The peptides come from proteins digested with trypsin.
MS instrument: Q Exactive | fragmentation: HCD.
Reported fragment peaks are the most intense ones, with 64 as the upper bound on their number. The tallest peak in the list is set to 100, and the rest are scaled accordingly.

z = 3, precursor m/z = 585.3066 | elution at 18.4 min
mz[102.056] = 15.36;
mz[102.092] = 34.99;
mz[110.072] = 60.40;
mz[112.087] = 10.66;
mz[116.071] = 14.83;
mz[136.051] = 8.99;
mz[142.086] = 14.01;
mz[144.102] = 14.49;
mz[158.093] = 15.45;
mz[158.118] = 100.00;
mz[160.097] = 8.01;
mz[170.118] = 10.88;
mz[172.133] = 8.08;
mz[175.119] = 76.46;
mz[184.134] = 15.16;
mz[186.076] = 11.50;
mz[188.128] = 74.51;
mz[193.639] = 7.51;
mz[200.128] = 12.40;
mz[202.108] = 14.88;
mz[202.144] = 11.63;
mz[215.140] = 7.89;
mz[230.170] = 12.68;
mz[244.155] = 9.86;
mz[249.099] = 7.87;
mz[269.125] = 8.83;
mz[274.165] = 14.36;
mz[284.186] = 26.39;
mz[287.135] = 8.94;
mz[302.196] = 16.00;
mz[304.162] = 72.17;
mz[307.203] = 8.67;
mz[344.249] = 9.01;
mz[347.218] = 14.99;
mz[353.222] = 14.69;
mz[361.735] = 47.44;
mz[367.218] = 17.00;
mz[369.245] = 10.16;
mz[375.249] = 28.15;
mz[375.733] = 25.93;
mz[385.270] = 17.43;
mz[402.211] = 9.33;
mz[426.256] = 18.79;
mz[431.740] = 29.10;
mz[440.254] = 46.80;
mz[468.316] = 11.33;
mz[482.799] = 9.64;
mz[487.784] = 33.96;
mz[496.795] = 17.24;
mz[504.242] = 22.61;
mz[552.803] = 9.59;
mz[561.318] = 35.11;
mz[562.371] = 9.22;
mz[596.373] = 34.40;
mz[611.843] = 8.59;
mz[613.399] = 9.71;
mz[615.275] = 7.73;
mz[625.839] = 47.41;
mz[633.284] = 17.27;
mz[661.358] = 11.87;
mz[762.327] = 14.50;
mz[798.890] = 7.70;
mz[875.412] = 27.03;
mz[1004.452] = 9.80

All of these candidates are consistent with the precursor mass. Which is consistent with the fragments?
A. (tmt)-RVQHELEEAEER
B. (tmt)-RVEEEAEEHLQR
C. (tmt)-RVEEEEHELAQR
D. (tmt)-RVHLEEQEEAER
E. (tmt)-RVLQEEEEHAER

The answer is (tmt)-RVQHELEEAEER, option A. A count of matched b and y ions gives 16 for A, 2 for B, 3 for C, 7 for D and 3 for E.

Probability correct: 0.99
Peak annotations:
immonium E 102.056
immonium H 110.072
immonium R-NH3 112.087
y1-NH3+ 158.093
y1+ 175.119
b1++ 193.639
whole tag 230.170
y2-NH3+ 287.135
y2+ 304.162
b3++ 307.203
b4-NH3++ 367.218
b4++ 375.733
b5-NH3++ 431.740
b5++ 440.254
b2-NH3+ 468.316
b6++ 496.795
y4+ 504.242
b7-NH3++ 552.803
b7++ 561.318
b3-NH3+ 596.373
b3+ 613.399
y5-H2O+ 615.275
b8++ 625.839
y5+ 633.284
b9++ 661.358
y6+ 762.327
y7+ 875.412
y8+ 1004.452